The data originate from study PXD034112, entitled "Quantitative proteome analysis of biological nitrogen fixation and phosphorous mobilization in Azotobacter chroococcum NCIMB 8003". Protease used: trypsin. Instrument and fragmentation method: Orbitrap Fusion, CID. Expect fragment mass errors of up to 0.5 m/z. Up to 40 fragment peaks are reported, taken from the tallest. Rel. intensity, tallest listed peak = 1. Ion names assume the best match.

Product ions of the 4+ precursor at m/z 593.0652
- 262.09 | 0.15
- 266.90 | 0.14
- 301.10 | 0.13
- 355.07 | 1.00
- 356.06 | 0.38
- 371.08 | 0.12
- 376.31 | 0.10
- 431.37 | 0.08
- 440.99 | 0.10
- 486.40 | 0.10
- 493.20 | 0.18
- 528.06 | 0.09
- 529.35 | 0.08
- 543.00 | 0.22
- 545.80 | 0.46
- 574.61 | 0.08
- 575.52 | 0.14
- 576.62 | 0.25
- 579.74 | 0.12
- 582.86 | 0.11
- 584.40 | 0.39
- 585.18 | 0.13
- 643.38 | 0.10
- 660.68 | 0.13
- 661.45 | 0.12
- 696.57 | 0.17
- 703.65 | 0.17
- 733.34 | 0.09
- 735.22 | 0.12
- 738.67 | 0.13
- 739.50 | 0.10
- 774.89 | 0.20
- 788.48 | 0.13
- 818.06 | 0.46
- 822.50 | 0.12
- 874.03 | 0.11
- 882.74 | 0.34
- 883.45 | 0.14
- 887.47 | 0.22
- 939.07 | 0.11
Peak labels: y2 at 262.09, b8-H2O²⁺ at 431.37, y11³⁺ at 440.99, y8²⁺ at 486.40, b4 at 493.20, y4 at 528.06, y9²⁺ at 543.00, y15³⁺ at 545.80, b12²⁺ at 643.38, y11²⁺ or b18³⁺ at 660.68, b19³⁺ at 703.65, b6 or b14²⁺ at 735.22, y14²⁺ at 774.89, y15²⁺ at 818.06, b7 at 822.50, y16²⁺ at 882.74, y7-NH3 at 883.45, y17²⁺ at 939.07
Candidate sequences:
1. HQQVIESGGLHVIASERHESR (0.99)
Modified residues: none
Chemical formula: C99H161N35O33
Error: +13.5 ppm
Explained intensity: 44%
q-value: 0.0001
Observed mass: 2368.232 Da
Order taken from the database: H1-V4, G8-L10, H11-V12, A14-R17, H18-E19, S20-R21